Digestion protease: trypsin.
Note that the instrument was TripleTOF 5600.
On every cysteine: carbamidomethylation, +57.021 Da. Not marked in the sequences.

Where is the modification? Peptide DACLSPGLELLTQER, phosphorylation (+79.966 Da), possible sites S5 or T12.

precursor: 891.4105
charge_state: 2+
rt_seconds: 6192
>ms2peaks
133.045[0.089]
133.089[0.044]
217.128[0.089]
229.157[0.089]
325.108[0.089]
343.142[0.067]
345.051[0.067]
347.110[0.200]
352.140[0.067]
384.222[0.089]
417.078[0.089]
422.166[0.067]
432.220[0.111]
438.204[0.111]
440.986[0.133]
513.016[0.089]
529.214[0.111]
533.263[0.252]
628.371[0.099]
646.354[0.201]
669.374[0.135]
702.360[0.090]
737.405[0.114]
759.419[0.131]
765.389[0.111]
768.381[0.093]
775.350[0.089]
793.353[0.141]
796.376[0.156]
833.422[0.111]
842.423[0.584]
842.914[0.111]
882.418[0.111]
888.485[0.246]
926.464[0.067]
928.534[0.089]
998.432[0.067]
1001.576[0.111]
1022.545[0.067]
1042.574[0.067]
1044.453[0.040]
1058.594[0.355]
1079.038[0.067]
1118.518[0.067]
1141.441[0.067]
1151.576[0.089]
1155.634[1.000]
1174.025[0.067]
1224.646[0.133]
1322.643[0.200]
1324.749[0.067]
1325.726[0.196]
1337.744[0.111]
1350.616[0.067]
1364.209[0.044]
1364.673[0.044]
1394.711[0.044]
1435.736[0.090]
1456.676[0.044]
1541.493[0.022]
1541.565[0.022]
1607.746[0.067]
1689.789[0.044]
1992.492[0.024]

The site is S5, that is, DACLS[Phospho]PGLELLTQER. y4 at 533.263, y9 at 1058.594 and y10 at 1155.634 will fit S5 but will not fit T12.

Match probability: 0.99
Interpreted peaks: y10 (1155.63); precursor-H3PO4++ (842.42); y9 (1058.59); y4 (533.26); y7 (888.49); y5 (646.35); y11 (1322.64); b3 (347.11); b8-H3PO4 (796.38); y12-H3PO4++ (669.37); y11-H3PO4 (1224.65); precursor-H2O++ (882.42); y3 (432.22); b5-H3PO4 (529.21); y8 (1001.58); y12-H3PO4 (1337.74); y12 (1435.74); imm(C(cam)) (133.05); b11-H3PO4 (1151.58); b12 (1350.62)